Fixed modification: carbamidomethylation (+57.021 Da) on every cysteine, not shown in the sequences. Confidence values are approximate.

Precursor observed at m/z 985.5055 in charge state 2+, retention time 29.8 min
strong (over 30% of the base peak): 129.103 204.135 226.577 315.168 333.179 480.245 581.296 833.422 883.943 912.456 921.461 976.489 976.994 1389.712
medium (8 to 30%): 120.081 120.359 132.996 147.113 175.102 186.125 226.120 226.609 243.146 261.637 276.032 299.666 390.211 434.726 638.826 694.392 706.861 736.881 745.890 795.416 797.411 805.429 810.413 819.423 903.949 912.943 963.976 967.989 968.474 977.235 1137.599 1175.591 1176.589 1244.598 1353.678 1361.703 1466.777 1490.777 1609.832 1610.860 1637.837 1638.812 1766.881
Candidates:
- KNFNITDRGETITFEGK: 0.99
Mods: none
Molecular formula: C86H136N24O29
Error: +3.0 ppm
Intensity explained: 78%
Order not fixed by the main ion series: T6-D7, R8-E10
Fragment matches: precursor-NH3++ 976.994 | y1-H2O 129.103 | y2 204.135 | b15++ 883.943 | y5 581.296 | precursor-H2O++ 976.489 | b12 1389.712 | y4 480.245 | b7 833.422 | y16++ 921.461 | y3-H2O 315.168 | y3 333.179 | b16++ 912.456 | y10 1137.599 | b14++ 819.423 | b15 1766.881 | y2-H2O 186.125 | b13 1490.777 | b13++ 745.890 | b14 1637.837 | y16-NH3++ 912.943 | imm F 120.081 | y1 147.113 | b11++ 638.826 | y12 1353.678 | b14-H2O++ 810.413 | b13-H2O++ 736.881 | b10 iso1 1176.589 | y7 795.416 | a7 805.429 | b2-NH3 226.120 | b10 1175.591 | b16-NH3++ 903.949 | b2 243.146 | b3 390.211 | y13 1466.777 | y6 694.392

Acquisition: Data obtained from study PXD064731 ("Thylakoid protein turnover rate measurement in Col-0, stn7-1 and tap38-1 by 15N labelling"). Taxon: Arabidopsis thaliana. Conditions of this sample: strain: Col-0; genotype: wild type; treatment: 15N metabolic labelling. Proteolysis was carried out with trypsin. Acquisition details: instrument Orbitrap Exploris 240, fragmentation HCD.